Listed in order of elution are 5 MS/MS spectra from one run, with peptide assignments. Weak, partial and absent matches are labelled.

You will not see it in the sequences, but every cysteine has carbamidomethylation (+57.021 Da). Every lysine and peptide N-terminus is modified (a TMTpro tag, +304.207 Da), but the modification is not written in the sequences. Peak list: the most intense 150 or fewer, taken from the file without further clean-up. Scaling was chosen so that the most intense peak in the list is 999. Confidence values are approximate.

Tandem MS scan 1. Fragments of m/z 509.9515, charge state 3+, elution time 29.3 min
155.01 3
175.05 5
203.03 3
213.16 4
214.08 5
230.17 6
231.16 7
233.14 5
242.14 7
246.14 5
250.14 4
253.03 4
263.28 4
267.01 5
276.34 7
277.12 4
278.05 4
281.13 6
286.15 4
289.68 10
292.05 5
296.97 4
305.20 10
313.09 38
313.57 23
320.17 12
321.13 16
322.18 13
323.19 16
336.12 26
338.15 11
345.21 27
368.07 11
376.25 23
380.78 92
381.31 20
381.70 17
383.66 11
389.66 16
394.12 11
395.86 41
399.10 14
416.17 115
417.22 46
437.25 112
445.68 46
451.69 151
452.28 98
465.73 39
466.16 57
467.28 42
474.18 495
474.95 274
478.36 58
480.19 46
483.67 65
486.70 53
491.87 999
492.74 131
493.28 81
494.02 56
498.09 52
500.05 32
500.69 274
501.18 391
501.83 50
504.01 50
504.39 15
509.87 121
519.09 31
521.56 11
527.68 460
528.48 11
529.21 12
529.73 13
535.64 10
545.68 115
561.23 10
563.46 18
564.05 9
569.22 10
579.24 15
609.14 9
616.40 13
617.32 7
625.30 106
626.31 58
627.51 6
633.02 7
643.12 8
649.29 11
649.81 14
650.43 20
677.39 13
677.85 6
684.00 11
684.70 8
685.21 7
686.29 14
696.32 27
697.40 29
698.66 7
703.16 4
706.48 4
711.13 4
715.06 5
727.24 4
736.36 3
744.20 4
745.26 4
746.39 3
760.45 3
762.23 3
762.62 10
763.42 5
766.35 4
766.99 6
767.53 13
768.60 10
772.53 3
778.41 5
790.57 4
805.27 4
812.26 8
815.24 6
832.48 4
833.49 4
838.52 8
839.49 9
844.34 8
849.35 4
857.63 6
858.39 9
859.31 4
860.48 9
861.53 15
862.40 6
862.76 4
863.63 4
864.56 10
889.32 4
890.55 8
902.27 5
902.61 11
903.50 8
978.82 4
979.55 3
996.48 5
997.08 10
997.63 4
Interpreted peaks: none made
Candidate: unassigned
Measured neutral mass: 1526.833 Da

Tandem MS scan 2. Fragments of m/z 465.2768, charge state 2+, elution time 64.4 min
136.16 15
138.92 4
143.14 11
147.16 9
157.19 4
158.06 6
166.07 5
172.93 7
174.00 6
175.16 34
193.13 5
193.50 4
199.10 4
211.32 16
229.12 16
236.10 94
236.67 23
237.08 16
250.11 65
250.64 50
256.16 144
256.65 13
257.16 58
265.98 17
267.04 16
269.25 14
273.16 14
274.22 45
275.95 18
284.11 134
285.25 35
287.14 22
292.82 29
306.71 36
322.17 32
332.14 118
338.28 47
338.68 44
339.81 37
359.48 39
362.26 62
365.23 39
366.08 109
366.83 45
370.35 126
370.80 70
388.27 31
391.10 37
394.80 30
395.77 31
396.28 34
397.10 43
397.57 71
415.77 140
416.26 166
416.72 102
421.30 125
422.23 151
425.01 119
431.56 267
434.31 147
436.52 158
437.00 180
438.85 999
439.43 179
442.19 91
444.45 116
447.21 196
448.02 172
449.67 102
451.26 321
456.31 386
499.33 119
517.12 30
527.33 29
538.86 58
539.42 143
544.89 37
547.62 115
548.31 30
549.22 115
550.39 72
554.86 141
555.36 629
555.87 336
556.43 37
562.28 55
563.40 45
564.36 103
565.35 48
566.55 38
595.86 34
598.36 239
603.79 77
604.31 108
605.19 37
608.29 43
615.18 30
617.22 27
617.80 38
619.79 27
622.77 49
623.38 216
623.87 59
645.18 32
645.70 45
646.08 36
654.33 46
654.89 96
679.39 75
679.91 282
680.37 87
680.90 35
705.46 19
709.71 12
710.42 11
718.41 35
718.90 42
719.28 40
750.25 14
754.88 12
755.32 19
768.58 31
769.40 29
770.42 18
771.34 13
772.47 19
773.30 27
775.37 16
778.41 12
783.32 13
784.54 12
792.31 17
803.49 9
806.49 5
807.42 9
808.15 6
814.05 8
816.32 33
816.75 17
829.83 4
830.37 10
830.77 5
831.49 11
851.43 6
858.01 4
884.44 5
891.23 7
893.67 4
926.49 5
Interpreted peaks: none made
Candidate: unassigned
Measured neutral mass: 928.539 Da

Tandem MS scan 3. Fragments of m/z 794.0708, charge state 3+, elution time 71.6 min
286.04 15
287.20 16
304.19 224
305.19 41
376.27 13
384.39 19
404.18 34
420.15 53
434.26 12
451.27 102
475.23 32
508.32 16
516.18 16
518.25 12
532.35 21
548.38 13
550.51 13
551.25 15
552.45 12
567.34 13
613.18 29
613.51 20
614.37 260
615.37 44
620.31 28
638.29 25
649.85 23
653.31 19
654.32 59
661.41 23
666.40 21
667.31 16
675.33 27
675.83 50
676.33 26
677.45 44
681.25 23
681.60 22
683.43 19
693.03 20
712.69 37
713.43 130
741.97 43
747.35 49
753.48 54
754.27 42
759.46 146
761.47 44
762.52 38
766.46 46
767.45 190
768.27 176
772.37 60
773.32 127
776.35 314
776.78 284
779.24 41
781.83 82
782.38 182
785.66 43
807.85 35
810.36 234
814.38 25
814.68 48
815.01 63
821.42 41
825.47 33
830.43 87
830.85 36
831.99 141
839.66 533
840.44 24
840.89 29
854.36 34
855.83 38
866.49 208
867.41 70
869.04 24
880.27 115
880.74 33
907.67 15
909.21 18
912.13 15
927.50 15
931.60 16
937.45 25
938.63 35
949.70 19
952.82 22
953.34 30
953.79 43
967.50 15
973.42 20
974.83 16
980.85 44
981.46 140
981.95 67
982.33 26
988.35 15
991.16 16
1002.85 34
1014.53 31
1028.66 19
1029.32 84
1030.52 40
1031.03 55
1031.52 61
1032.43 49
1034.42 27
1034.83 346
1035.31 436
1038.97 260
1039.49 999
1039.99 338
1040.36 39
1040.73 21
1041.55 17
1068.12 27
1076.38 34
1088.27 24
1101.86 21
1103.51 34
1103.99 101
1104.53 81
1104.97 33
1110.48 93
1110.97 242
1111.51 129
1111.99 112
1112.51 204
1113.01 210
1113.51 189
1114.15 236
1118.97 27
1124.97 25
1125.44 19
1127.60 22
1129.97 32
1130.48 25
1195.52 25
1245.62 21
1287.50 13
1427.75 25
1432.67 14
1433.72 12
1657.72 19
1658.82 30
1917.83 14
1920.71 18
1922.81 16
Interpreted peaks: 304.19 -> y(2), 420.15 -> b(1), 620.31 -> b(3), 677.45 -> b(4), 713.43 -> y(12)-H2O²⁺, 767.45 -> b(11)²⁺, 830.43 -> y(7)-NH3, 981.46 -> b(15)²⁺ or y(17)²⁺, 1031.52 -> y(9), 1032.43 -> y(9) 13C, 1039.49 -> b(16)²⁺, 1103.99 -> b(17)²⁺
Candidate: DSLGLFQQRPSQGWGDER
Match confidence: 80%
Runners-up: none in contention
Measured neutral mass: 2379.191 Da

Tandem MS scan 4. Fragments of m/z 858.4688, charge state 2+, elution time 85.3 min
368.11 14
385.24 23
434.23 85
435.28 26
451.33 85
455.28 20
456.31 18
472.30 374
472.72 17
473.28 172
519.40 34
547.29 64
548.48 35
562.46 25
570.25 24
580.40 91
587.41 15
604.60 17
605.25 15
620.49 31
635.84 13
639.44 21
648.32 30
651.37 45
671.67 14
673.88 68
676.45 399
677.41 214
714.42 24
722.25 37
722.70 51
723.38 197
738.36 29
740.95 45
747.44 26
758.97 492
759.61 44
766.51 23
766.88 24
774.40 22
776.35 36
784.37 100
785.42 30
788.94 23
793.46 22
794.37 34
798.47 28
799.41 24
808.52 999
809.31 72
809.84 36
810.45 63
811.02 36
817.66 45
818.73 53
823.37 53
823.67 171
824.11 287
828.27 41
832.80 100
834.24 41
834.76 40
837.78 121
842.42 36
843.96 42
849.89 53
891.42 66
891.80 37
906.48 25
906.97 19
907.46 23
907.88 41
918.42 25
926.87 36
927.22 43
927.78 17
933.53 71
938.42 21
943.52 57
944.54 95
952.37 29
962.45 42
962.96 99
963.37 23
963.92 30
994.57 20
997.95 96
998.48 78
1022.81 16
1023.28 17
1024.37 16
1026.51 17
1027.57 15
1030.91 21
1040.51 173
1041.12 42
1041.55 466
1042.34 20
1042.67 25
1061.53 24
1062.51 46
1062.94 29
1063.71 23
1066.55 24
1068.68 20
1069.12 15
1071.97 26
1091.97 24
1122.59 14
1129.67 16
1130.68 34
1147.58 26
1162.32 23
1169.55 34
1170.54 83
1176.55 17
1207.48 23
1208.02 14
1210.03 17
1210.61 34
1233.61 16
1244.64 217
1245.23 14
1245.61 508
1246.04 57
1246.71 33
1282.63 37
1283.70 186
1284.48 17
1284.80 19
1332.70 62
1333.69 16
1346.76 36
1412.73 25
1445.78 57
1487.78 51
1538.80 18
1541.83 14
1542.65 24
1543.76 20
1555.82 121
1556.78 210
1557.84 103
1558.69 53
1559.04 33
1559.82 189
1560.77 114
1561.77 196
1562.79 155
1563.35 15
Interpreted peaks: none made
Candidate: no reliable match
Measured neutral mass: 1714.923 Da

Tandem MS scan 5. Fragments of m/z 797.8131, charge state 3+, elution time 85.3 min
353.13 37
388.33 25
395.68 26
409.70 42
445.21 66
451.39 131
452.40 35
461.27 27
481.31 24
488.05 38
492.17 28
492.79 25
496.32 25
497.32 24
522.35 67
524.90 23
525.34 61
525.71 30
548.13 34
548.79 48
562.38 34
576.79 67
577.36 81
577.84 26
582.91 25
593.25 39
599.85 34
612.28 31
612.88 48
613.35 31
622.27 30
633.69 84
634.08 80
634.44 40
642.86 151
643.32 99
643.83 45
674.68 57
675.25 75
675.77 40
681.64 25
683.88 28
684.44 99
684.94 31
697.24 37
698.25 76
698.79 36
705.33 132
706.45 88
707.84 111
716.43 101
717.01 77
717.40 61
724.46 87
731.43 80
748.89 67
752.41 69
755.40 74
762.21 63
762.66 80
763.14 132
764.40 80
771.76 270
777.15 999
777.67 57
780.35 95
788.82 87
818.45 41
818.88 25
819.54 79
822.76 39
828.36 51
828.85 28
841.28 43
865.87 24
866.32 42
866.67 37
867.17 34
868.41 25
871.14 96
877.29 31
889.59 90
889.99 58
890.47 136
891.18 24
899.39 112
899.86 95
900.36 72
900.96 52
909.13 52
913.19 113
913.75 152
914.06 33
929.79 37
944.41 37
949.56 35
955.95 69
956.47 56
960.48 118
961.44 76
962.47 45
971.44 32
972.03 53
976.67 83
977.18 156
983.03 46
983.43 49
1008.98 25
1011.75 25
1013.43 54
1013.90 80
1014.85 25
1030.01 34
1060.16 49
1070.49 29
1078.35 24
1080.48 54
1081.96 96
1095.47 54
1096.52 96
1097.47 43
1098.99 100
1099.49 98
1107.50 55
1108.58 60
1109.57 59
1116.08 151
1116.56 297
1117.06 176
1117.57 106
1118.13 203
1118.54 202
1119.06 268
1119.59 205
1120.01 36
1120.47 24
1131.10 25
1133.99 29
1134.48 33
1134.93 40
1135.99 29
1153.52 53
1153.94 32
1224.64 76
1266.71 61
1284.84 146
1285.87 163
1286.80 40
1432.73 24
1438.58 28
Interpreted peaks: 634.08 -> y(9)-H2O²⁺ or b(3), 642.86 -> y(9)²⁺, 705.33 -> b(4), 716.43 -> y(10)²⁺, 755.40 -> y(7), 818.45 -> b(5), 889.59 -> b(6), 960.48 -> b(7), 961.44 -> b(7) 13C, 1107.50 -> b(8), 1284.84 -> y(9)
Candidate: AEEALAAFPKPTLAVVR
Match confidence: 90%
Runners-up: none in contention
Intensity explained: 10% | Measured neutral mass: 2390.417 Da

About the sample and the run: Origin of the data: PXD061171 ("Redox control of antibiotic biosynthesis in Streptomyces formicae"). This sample is of Streptomyces formicae origin. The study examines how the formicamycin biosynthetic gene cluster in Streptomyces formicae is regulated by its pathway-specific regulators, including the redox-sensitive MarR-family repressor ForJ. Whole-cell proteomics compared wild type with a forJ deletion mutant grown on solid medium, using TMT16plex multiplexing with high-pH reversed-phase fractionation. Sample conditions: material: whole-cell biomass; medium: SFM agar; time: 5 days growth. The peptides result from digestion with trypsin. The instrument in this experiment was Orbitrap Eclipse; ions were fragmented by CID. Low-resolution MS/MS; allow 0.5 m/z on fragment masses.